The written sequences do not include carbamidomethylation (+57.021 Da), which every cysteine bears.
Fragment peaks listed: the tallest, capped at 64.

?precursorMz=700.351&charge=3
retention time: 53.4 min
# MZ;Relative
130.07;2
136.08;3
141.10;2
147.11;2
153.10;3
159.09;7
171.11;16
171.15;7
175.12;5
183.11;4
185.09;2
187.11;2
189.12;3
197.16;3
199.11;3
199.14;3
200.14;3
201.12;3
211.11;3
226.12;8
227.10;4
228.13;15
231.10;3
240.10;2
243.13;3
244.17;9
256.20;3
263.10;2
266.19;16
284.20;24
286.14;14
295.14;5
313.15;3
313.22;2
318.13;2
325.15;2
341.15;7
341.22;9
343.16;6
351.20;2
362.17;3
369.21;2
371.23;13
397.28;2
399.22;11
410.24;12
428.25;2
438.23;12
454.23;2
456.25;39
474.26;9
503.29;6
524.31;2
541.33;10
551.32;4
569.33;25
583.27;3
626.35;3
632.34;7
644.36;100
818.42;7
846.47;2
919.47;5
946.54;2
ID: LNPENLELEQTWETNIR, probable, 90%
PTMs: none; Theoretical neutral mass: 2098.0331 Da; Matched intensity: 12%; Bond coverage: 7 of 16; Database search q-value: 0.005; Protein: Myocilin (MYOC, F6QKR7); Location: 392-408; Species: Equus caballus
Assignments: 159.09: Imm-W | 175.12: y1 | 200.14: a2 | 211.11: b2-NH3 | 228.13: b2 | 454.23: b4 | 503.29: y4 | 632.34: y5 | 818.42: y6 | 919.47: y7

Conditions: Taxonomy: Equus caballus. Sample details: material: synovial fluid; health: osteochondrosis; extract: ProteoMiner low-abundance protein enrichment, on-bead tryptic digest. Proteins were subjected to digestion with trypsin. Spectrometer: Q Exactive.